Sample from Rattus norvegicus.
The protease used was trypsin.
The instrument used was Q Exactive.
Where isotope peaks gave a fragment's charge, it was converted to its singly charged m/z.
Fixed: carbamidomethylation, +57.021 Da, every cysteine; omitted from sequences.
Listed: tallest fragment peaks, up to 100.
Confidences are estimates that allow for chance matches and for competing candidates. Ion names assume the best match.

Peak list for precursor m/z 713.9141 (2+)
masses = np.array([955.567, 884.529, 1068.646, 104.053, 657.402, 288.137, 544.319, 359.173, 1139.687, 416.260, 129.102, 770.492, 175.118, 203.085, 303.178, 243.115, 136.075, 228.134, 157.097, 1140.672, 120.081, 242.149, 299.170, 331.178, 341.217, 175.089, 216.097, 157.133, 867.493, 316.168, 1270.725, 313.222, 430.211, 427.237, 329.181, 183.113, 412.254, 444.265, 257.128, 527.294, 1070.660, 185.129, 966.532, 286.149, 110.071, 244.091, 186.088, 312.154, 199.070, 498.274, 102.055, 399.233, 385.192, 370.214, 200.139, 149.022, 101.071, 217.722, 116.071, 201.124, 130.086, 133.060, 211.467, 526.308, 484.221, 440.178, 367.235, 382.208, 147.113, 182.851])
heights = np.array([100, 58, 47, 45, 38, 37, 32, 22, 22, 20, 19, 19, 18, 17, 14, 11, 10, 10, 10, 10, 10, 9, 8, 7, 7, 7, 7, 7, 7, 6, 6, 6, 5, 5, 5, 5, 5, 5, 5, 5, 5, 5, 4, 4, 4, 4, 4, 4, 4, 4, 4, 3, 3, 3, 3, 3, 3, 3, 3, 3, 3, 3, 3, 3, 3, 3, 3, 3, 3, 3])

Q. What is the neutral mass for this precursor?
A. 1425.814 Da, the result of (m/z minus 1.00728) times 2.

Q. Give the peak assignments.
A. 175.118 y1 +R | 303.178 y2 +Q | 416.260 y3 +I | 544.319 y4 +Q | 657.402 y5 +L | 770.492 y6 +L | 884.529 y7 +N | 955.567 y8 +A | 1068.646 y9 +L | 1139.687 y10 +A | 1270.725 y11 +M | 157.097 b2 +GV | 288.137 b3 +M | 359.173 b4 +A | 286.149 y2-NH3 | 399.233 y3-NH3 | 526.308 y4-H2O | 527.294 y4-NH3 | 129.102 a2 | 331.178 a4 | 157.133 int. AL-CO | 175.089 int. MA-CO | 185.129 int. AL | 186.088 int. AN | 200.139 int. NL-CO | 203.085 int. MA | 228.134 int. NL | 242.149 int. LQ | 299.170 int. LAN | 316.168 int. MAL | 341.217 int. NLL | 412.254 int. LANL | 101.071 immonium Q | 104.053 immonium M

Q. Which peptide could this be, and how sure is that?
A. GVMALANLLQIQR
Estimated confidence: firm, 99%

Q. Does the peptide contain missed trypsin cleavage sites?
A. No, none.

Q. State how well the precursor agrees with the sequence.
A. Calculated m/z 713.9136 implies an error of +0.7 ppm.

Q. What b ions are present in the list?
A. b2, b3 and b4.

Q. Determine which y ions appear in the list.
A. y1, y2, y3, y4, y5, y6, y7, y8, y9, y10 and y11.